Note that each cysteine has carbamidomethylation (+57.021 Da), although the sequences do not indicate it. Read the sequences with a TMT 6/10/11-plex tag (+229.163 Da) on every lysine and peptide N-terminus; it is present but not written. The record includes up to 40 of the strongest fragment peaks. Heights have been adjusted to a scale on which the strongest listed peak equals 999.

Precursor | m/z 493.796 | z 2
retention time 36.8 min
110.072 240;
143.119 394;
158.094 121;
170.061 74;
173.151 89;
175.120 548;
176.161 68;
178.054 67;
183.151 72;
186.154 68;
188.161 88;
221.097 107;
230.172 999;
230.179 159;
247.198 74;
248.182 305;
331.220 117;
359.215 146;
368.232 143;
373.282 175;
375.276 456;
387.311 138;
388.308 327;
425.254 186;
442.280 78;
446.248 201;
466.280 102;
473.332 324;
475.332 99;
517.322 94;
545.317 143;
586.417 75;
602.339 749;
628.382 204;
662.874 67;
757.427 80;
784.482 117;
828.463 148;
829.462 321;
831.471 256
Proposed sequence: ESVGPLR (probable)
Modifications: only the fixed ones | Elemental formula: C40[13C]4H76N11[15N]O13 | Calculated mass: 985.5759 Da | Explained intensity: 45% | Bond coverage: 5 of 6 | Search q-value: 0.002 | Species: Homo sapiens | Precursor neutral mass: 985.577 Da | Order not fixed by the main ion series: P5-L6
Peak labels:
175.120: y1
442.280: y4
628.382: y6
359.215: b1
446.248: b2
545.317: b3
602.339: b4
158.094: y1-NH3
368.232: y3-NH3
425.254: y4-NH3
331.220: a1
517.322: a3
230.172: intact tag

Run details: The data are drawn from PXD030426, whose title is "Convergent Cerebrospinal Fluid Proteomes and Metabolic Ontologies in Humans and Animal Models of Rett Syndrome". Species listed for the study: Homo sapiens and Rattus norvegicus. The protease here was trypsin. Run on Orbitrap Fusion Lumos, fragmented with HCD.